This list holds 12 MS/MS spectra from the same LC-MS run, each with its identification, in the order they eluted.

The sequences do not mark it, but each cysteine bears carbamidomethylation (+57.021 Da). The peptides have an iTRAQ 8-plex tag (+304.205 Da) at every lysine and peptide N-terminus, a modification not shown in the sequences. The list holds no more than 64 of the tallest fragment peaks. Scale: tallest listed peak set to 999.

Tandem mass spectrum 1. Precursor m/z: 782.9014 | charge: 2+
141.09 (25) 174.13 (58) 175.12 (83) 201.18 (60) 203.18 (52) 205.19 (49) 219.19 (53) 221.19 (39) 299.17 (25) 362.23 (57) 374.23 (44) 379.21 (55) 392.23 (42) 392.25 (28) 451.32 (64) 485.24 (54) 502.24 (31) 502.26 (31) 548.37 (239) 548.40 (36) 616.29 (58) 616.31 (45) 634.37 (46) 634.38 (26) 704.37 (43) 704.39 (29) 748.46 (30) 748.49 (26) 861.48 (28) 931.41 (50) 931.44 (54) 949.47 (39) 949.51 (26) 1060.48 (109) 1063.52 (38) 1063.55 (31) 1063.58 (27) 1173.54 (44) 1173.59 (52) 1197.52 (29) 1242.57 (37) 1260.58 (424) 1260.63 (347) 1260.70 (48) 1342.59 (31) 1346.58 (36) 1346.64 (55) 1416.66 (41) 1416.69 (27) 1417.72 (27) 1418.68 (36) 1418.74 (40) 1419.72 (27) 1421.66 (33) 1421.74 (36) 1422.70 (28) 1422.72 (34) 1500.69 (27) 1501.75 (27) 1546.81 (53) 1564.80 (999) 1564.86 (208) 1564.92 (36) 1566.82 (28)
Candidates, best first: {"SLEWENPTER": "90%"}
Calculated monoisotopic mass: 1563.7836 Da | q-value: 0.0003 | Organism: Felis catus
Fragment ions: 175.12 y1, 502.26 y4, 616.31 y5, 931.44 y7, 1060.48 y8, 1173.54 y9, 392.25 b1, 634.37 b3, 949.51 b5, 1063.55 b6, 485.24 y4-NH3, 1564.80 precursor

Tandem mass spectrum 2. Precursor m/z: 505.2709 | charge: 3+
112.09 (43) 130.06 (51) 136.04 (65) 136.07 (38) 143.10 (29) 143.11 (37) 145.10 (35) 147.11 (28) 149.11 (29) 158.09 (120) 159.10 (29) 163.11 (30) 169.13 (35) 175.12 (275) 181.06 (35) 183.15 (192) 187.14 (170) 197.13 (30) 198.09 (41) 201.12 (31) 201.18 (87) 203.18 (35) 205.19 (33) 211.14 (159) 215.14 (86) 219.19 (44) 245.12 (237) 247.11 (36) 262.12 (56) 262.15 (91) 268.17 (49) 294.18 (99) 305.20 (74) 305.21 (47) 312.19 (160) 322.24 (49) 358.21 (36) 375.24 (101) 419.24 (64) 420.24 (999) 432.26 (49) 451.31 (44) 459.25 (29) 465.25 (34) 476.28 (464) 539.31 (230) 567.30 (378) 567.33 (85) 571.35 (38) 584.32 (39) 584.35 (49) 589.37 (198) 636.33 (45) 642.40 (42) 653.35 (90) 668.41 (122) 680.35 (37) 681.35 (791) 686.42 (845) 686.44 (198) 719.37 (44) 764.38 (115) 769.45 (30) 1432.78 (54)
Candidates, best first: {"DFNM(ox)PLTISR": "99%"}
Calculated monoisotopic mass: 1512.7913 Da | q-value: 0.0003 | Organism: Felis catus
Fragment ions: 175.12 y1, 262.15 y2, 375.24 y3, 476.28 y4, 589.37 y5, 686.42 y6, 420.24 b1, 567.30 b2, 681.35 b3, 158.09 y1-NH3, 245.12 y2-NH3, 358.21 y3-NH3, 459.25 y4-NH3, 571.35 y5-H2O, 668.41 y6-H2O, 465.25 y8-H2O²⁺, 539.31 a2, 653.35 a3, 183.15 int(PL-CO), 187.14 int(LT-CO), 201.12 int(IS), 211.14 int(PL), 215.14 int(LT), 262.12 int(FN), 312.19 int(PLT), 112.09 imm. R-NH3, 305.21 intact tag

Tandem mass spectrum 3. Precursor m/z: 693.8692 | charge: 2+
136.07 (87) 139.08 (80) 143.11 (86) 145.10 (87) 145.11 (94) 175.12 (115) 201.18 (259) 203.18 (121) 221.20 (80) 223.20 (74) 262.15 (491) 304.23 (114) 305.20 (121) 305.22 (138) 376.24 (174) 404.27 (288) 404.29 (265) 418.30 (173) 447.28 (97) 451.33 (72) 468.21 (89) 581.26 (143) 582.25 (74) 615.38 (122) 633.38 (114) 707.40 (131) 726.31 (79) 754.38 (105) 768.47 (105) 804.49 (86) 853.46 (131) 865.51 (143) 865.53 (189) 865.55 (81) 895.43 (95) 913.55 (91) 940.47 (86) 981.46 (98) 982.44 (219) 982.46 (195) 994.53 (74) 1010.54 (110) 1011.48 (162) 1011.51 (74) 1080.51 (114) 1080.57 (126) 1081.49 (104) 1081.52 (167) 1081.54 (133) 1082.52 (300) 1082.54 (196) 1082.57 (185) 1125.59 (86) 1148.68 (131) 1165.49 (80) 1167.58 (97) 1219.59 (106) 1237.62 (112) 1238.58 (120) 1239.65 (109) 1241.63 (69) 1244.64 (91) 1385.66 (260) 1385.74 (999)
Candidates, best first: {"AAWYTIDSR": "99%"}
Calculated monoisotopic mass: 1385.7246 Da | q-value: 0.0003 | Organism: Felis catus
Fragment ions: 175.12 y1, 262.15 y2, 754.38 y6, 1011.48 y8, 376.24 b1, 447.28 b2, 633.38 b3, 1010.54 b6, 1125.59 b7, 136.07 imm. Y

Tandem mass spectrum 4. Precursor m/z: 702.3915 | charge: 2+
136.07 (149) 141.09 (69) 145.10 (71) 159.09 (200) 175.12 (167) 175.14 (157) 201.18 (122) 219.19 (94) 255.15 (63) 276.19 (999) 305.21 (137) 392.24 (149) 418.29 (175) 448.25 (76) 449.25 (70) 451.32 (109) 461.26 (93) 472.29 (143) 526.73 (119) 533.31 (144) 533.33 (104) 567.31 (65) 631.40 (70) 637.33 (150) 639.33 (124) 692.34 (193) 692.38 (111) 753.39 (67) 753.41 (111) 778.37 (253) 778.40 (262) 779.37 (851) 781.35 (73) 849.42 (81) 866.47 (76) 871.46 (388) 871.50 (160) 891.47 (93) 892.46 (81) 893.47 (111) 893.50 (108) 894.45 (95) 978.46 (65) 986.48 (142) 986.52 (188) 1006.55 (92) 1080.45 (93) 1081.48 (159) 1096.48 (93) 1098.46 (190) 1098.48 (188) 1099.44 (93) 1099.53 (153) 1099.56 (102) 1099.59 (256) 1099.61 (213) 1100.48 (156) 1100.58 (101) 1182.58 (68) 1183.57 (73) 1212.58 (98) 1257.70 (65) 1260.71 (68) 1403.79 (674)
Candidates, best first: {"IDGYIISYR": "90%"}
Calculated monoisotopic mass: 1402.7763 Da | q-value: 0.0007 | Organism: Felis catus
Fragment ions: 175.12 y1, 871.46 y7, 986.48 y8, 418.29 b1, 533.33 b2, 753.41 b4, 136.07 imm. Y

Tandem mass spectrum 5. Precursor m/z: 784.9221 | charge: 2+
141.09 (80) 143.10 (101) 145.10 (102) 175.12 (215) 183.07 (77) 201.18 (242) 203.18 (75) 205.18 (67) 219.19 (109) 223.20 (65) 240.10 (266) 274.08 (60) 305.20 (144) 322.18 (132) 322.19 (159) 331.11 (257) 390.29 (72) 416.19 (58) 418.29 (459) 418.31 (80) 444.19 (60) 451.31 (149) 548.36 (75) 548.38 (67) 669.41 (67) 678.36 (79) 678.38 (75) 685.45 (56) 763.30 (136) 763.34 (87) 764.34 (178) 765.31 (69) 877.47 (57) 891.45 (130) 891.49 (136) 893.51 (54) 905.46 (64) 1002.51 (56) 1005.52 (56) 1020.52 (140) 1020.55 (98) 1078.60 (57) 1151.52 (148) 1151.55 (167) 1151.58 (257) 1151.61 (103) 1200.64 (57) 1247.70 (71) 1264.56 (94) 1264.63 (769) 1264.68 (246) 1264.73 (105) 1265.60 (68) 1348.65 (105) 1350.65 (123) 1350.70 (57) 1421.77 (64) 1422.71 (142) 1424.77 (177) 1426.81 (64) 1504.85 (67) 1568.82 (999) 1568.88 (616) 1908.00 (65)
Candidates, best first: {"LMEAGAQIEFR": "99%"}
Calculated monoisotopic mass: 1567.8335 Da | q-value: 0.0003 | Organism: Felis catus
Fragment ions: 175.12 y1, 322.18 y2, 891.49 y8, 1020.52 y9, 1151.55 y10, 418.29 b1, 678.38 b3, 877.47 b6, 1005.52 b7, 1002.51 y9-H2O, 390.29 a1, 1568.82 precursor

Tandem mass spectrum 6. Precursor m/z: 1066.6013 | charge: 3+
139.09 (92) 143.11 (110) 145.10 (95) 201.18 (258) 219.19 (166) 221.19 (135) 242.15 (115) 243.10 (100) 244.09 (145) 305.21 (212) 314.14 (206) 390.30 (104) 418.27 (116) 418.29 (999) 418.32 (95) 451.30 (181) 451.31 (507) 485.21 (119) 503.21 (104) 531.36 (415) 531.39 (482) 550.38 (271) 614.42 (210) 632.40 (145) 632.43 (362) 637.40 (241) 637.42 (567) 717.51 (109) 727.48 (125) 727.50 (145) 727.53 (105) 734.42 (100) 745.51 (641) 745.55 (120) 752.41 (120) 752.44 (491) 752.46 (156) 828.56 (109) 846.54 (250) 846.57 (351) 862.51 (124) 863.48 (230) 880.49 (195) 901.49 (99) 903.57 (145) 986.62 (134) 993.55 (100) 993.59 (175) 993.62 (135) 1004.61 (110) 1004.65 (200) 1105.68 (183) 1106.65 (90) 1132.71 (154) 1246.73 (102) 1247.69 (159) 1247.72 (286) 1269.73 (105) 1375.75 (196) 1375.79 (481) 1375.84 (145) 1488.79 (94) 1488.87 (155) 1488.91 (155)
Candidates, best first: {"IITITGTQDQIQNAQYLLQNSVK": "99%"}
Calculated monoisotopic mass: 3196.7917 Da | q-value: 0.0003 | Organism: Felis catus
Fragment ions: 451.31 y1, 550.38 y2, 637.42 y3, 1105.68 y7, 734.42 y10²⁺, 418.29 b1, 531.39 b2, 632.43 b3, 745.51 b4, 846.57 b5, 903.57 b6, 1004.61 b7, 1132.71 b8, 1247.72 b9, 1375.79 b10, 1488.87 b11, 614.42 b3-H2O, 727.50 b4-H2O, 828.56 b5-H2O, 986.62 b7-H2O, 390.30 a1, 242.15 int(QI), 244.09 int(QD)

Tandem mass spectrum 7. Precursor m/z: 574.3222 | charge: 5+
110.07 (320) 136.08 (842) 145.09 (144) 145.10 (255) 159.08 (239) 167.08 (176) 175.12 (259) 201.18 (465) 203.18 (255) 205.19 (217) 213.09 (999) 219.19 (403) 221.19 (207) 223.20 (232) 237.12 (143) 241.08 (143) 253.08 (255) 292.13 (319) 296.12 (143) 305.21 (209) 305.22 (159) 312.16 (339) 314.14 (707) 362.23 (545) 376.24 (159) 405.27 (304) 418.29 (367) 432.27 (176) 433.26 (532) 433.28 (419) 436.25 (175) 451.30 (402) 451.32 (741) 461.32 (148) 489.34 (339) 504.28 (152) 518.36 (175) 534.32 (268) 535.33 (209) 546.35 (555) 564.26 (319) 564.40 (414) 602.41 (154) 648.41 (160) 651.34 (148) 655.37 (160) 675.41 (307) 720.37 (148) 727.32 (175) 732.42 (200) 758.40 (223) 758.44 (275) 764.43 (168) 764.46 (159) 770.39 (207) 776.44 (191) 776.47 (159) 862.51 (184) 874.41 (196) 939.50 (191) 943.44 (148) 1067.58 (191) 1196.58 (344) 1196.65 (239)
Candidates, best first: {"GAIETYQEVASLPDVPTDLLK": "90%"}
Calculated monoisotopic mass: 2866.5789 Da | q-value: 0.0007 | Organism: Felis catus
Fragment ions: 451.32 y1, 564.40 y2, 362.23 b1, 433.26 b2, 546.35 b3, 675.41 b4, 776.44 b5, 939.50 b6, 1067.58 b7, 1196.58 b8, 758.44 b5-H2O, 405.27 a2, 518.36 a3, 136.08 imm. Y

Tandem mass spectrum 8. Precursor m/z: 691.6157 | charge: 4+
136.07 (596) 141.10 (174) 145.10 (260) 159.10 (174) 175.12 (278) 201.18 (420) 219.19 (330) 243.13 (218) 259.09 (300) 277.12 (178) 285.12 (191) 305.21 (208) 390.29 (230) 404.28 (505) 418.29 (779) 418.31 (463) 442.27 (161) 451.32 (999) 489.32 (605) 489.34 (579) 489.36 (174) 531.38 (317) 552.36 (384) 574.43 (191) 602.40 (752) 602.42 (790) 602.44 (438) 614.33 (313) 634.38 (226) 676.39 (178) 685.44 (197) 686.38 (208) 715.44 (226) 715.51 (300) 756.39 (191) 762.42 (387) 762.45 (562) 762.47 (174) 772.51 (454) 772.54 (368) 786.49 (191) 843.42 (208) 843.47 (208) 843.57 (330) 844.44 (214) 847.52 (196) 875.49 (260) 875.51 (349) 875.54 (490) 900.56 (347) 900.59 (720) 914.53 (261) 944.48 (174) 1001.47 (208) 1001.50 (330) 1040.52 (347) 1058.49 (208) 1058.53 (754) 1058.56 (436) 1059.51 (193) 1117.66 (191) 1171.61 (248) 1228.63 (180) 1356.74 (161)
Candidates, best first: {"VTEQLIEAINNGDFEAYTK": "90%"}
Calculated monoisotopic mass: 2762.4588 Da | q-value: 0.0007 | Organism: Felis catus
Fragment ions: 451.32 y1, 552.36 y2, 715.44 y3, 404.28 b1, 634.38 b3, 762.42 b4, 875.51 b5, 1117.66 b7, 1171.61 y18-H2O²⁺, 847.52 a5, 136.07 imm. Y, 305.21 intact tag

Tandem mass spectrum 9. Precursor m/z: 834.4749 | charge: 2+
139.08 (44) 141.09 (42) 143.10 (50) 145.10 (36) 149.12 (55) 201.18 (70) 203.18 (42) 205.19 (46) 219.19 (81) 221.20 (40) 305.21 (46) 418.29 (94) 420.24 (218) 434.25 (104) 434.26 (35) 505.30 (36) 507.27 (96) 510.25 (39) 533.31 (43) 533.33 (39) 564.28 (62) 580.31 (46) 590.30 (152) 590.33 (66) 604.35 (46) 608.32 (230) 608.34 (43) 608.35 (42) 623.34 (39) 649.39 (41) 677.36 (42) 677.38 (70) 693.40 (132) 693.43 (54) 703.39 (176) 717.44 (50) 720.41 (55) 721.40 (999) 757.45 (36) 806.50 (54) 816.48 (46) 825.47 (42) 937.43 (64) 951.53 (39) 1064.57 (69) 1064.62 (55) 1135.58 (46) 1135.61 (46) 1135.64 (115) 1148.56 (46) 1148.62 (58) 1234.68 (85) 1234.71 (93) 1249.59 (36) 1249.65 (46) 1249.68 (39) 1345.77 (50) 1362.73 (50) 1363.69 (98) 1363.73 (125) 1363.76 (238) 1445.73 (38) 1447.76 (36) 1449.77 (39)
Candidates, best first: {"EVALNTIIFMGR": "90%"}
Calculated monoisotopic mass: 1666.9383 Da | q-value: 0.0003 | Organism: Bos taurus
Fragment ions: 510.25 y4, 623.34 y5, 951.53 y8, 1064.57 y9, 1135.64 y10, 1234.71 y11, 434.26 b1, 533.33 b2, 717.44 b4, 825.47 precursor-H2O²⁺

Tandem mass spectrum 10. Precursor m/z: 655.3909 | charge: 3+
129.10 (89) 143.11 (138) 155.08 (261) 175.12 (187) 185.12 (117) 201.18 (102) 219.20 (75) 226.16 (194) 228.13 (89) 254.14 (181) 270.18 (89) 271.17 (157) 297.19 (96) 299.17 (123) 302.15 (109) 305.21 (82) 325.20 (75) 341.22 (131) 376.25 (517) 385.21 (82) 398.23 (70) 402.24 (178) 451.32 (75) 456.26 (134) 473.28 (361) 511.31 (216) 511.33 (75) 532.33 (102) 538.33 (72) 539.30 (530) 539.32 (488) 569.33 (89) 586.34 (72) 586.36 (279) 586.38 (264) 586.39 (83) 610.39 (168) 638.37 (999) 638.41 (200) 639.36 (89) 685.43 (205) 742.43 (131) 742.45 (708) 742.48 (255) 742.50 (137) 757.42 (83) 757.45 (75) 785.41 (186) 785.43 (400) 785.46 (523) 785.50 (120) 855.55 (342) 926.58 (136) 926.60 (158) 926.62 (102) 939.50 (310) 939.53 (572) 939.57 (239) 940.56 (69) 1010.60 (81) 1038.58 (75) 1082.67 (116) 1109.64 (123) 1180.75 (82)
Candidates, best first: {"AFLCLSLIGPHK": "90%"}
Calculated monoisotopic mass: 1963.1538 Da | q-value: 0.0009 | Organism: Felis catus
Fragment ions: 451.32 y1, 685.43 y3, 742.45 y4, 855.55 y5, 376.25 b1, 1109.64 b7, 757.42 b11²⁺

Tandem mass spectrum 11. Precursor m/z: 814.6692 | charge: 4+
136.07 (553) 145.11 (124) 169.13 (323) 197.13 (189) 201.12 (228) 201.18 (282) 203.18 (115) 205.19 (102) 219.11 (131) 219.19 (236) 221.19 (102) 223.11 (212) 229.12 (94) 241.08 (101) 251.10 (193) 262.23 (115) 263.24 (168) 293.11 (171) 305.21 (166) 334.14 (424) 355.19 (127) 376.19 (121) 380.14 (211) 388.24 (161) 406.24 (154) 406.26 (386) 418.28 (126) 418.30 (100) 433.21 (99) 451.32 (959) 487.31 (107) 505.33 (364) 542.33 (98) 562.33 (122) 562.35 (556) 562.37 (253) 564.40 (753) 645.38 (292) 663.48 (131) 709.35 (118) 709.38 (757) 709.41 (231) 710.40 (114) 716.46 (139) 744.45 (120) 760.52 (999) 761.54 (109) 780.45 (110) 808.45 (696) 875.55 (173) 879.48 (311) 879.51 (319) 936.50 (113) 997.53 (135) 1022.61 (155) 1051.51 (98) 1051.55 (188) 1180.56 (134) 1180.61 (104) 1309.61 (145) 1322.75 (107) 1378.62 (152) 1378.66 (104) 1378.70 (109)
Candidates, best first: {"TVGM(ox)VAGDEESYEVFADLFDPVIK": "99%"}
Calculated monoisotopic mass: 3254.6518 Da | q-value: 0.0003 | Organism: Felis catus
Fragment ions: 451.32 y1, 564.40 y2, 663.48 y3, 760.52 y4, 875.55 y5, 1022.61 y6, 406.26 b1, 505.33 b2, 562.35 b3, 709.38 b4, 808.45 b5, 879.48 b6, 936.50 b7, 1051.55 b8, 1180.56 b9, 1309.61 b10, 645.38 b4-CH4SO, 744.45 b5-CH4SO, 1378.66 b11-H2O, 780.45 a5, 201.12 int(EV-CO), 229.12 int(EV), 334.14 int(FAD), 376.19 int(EVF), 380.14 int(ESY), 433.21 int(VFAD), 305.21 intact tag

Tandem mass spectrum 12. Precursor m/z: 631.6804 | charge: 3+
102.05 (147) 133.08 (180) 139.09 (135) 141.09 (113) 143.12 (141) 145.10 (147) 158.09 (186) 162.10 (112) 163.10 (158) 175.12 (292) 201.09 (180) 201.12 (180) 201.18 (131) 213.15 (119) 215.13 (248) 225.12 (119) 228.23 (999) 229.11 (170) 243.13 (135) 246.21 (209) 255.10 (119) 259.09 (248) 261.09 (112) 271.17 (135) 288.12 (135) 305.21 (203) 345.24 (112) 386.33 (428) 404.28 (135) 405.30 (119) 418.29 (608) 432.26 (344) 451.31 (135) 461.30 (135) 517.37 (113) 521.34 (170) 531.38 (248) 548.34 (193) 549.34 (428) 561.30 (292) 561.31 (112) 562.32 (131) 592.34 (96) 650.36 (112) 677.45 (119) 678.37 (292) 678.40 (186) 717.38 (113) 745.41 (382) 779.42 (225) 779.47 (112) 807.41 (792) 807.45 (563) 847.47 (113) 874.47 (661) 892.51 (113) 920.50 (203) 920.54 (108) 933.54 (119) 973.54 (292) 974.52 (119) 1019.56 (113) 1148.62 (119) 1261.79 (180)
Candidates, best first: {"LMEEIVELAESGIR": "99%"}
Calculated monoisotopic mass: 1892.0232 Da | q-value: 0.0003 | Organism: Felis catus
Fragment ions: 175.12 y1, 432.26 y4, 561.30 y5, 745.41 y7, 874.47 y8, 973.54 y9, 418.29 b1, 549.34 b2, 678.37 b3, 807.41 b4, 920.50 b5, 1019.56 b6, 1148.62 b7, 521.34 a2, 779.42 a4, 288.12 int(AES), 102.05 imm. E, 305.21 intact tag

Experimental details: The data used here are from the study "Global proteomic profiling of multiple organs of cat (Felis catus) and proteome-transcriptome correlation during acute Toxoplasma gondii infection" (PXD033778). Derived from Felis catus. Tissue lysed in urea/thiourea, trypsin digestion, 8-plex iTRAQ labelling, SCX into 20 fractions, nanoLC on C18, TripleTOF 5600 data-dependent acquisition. The enzyme used for digestion was trypsin. MS used: TripleTOF 5600.